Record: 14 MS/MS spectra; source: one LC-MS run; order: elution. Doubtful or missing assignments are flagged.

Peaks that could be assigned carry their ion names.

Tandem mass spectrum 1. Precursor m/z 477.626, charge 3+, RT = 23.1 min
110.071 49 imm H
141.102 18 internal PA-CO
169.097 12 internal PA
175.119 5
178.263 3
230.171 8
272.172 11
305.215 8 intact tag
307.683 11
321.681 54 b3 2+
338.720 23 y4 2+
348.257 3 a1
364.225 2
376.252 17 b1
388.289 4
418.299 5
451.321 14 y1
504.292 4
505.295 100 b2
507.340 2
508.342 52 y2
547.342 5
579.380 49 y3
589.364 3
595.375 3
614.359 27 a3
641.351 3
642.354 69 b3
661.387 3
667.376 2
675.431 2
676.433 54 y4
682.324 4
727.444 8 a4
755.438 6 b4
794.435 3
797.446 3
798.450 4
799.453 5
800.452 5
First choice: [TMTpro]-AEHIPAGK[TMTpro]
Chance of being right: 99%
Other possibilities: -

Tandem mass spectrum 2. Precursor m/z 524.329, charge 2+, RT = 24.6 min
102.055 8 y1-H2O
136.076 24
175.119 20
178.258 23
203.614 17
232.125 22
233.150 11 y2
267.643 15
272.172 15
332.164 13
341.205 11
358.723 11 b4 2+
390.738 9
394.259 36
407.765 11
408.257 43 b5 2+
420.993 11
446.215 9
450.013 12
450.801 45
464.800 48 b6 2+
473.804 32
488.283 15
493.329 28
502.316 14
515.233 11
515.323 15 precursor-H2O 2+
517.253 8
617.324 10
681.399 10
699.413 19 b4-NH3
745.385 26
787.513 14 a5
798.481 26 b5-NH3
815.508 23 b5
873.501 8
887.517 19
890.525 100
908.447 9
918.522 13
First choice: [TMTpro]-RGPTVIT
Chance of being right: 80%
Other possibilities: anything else (prob. 20%)

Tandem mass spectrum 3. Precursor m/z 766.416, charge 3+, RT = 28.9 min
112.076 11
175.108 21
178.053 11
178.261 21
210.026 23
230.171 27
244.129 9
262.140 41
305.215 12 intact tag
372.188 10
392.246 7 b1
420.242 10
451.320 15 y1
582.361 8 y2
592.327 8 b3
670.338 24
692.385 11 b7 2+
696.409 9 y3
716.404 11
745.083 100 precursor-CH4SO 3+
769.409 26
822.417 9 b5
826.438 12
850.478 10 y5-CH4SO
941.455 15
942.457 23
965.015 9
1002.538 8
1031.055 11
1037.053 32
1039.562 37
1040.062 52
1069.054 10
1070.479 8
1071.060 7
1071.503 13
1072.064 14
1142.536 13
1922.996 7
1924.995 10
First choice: [TMTpro]-SAETEK[TMTpro]EM[Oxidation]ANMK[TMTpro]
Chance of being right: 90%
Other possibilities: -

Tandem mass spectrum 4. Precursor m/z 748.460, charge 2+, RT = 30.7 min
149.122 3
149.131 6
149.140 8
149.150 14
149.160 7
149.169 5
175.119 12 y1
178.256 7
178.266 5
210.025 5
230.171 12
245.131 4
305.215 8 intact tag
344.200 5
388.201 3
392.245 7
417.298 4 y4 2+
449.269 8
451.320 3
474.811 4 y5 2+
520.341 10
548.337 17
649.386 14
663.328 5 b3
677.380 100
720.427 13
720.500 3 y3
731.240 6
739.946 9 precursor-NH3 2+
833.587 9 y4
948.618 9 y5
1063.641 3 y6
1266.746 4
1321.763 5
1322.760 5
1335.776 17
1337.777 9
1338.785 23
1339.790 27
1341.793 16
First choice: [TMTpro]-QDDILK[TMTpro]R
Chance of being right: 85%
Other possibilities: anything else (prob. 15%)

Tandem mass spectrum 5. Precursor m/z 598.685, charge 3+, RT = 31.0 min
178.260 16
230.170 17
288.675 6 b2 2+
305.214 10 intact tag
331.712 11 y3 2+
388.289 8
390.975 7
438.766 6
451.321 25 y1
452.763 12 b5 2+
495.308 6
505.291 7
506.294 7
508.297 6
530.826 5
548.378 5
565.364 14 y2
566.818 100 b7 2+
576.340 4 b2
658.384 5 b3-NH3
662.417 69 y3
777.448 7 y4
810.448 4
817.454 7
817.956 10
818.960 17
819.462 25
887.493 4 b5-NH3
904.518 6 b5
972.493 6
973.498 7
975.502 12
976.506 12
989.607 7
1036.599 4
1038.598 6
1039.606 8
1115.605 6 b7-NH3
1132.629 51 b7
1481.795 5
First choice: [TMTpro]-RDVTQLDPNK[TMTpro]
Chance of being right: 99%
Other possibilities: -

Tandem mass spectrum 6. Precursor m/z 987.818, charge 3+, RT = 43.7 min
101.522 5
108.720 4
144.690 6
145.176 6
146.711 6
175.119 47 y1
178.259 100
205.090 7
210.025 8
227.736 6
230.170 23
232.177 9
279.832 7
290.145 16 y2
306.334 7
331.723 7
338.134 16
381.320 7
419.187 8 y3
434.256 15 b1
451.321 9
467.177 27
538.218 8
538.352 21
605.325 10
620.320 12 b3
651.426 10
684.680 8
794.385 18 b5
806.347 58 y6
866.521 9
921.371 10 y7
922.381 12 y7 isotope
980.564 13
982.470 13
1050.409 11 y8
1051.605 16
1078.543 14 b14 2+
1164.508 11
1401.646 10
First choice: [TMTpro]-EGESSVENETK[TMTpro]LEDQMQEDR
Chance of being right: 90%
Other possibilities: -

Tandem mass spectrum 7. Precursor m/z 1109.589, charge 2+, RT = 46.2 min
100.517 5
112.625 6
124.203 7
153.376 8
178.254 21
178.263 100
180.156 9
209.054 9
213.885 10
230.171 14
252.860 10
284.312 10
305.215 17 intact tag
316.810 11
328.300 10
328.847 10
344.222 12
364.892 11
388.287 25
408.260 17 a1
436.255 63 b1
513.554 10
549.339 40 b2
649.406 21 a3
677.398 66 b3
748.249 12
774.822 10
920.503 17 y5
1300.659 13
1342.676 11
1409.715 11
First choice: [TMTpro]-MLQPSGPPADK[TMTpro]PEEN
Chance of being right: 90%
Other possibilities: -

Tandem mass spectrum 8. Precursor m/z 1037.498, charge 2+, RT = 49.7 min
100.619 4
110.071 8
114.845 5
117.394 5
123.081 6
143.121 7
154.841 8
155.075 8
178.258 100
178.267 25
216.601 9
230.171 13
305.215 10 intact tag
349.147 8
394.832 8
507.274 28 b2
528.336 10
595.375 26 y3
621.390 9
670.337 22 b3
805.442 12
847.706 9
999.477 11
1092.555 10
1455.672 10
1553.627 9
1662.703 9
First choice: [TMTpro]-SDYMFQC[Carbamidomethyl]GADGSK[TMTpro]
Chance of being right: 90%
Other possibilities: -

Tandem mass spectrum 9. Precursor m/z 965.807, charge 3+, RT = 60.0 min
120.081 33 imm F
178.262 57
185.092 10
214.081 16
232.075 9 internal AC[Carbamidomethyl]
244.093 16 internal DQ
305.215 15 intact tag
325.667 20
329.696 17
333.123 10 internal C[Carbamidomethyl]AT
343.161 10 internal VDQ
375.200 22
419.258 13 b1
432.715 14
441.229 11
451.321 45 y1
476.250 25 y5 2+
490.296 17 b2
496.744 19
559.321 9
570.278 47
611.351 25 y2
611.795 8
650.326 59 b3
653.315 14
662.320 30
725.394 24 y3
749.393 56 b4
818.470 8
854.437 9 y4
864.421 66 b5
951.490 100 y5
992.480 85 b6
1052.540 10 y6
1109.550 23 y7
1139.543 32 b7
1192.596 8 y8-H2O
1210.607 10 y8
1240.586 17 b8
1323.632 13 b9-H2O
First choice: [TMTpro]-NAC[Carbamidomethyl]VDQFTTLC[Carbamidomethyl]ATGTPENC[Carbamidomethyl]K[TMTpro]
Chance of being right: 99%
Other possibilities: -

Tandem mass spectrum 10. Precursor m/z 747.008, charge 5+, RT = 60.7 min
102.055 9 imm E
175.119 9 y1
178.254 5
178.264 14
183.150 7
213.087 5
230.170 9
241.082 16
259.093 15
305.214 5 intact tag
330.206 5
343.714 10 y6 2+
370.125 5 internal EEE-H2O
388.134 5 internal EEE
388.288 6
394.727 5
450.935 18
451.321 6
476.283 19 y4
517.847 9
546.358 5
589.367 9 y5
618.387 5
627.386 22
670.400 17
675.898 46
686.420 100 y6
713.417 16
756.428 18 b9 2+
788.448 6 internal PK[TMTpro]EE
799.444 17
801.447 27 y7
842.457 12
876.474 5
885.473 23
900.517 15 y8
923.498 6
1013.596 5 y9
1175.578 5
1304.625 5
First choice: [TMTpro]-K[TMTpro]M[Oxidation]LTGSGDPK[TMTpro]EEEEEELVDPLTTVR
Chance of being right: 90%
Other possibilities: -

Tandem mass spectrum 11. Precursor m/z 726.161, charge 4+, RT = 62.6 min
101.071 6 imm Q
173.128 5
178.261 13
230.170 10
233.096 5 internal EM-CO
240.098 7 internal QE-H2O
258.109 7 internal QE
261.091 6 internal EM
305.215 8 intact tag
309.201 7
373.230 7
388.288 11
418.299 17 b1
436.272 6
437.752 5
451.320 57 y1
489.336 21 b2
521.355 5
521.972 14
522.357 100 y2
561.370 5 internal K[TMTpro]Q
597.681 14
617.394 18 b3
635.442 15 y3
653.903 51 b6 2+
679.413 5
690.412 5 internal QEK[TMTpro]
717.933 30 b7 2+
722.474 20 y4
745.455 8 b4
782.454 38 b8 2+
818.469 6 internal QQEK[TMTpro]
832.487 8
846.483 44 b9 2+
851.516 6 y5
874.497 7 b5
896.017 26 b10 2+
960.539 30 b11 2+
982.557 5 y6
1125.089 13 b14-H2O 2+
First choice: [TMTpro]-LAQQEK[TMTpro]QEQVEMESLAK[TMTpro]
Chance of being right: 99%
Other possibilities: -

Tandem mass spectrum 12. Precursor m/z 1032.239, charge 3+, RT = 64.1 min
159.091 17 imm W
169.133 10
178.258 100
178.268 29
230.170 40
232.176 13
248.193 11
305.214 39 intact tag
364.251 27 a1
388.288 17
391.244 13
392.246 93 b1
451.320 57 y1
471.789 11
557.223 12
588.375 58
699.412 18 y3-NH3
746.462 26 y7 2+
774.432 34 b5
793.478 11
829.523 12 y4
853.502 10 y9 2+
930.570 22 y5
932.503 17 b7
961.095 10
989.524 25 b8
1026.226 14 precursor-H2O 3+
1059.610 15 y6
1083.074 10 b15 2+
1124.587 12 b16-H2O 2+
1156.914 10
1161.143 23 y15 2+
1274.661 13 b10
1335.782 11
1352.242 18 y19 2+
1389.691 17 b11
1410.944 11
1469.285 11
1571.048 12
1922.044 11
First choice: [TMTpro]-SPVADSAGWVDVDK[TMTpro]ETLQHK[TMTpro]
Chance of being right: 99%
Other possibilities: -

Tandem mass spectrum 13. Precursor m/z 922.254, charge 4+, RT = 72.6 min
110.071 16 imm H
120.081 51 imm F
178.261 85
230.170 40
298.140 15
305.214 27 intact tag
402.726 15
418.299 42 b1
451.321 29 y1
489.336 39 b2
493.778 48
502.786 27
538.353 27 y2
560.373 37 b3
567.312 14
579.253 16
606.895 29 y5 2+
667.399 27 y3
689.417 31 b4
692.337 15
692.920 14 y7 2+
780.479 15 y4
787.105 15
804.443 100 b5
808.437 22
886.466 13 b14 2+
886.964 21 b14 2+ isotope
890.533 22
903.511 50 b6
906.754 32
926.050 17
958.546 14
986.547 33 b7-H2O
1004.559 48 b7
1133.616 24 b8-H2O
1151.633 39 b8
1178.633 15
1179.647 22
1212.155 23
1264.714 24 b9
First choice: [TMTpro]-LAAEDVTFIGPDTHAIQAM[Oxidation]GDK[TMTpro]IESK[TMTpro]
Chance of being right: 99%
Other possibilities: -

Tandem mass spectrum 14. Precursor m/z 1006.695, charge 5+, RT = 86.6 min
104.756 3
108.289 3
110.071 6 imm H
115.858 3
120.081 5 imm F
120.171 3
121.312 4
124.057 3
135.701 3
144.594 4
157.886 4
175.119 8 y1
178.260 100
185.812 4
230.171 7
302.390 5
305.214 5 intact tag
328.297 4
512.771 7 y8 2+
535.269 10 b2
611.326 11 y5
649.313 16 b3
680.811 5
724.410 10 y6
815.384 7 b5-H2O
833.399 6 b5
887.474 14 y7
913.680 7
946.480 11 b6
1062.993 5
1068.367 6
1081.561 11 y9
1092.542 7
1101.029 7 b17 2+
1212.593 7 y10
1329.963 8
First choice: [TMTpro]-DDNPSLPPFERPEAEAMC[Carbamidomethyl]TSFK[TMTpro]ENPTTFMGHYLHEVAR
Chance of being right: 90%
Other possibilities: -

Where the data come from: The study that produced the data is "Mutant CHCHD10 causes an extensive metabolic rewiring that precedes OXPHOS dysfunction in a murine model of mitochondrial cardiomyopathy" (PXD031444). Sampled organism(s): Mus musculus. Recorded for this sample: material: heart. The proteins were cleaved with trypsin. MS2 spectra: HCD, acquired on Orbitrap Fusion Lumos.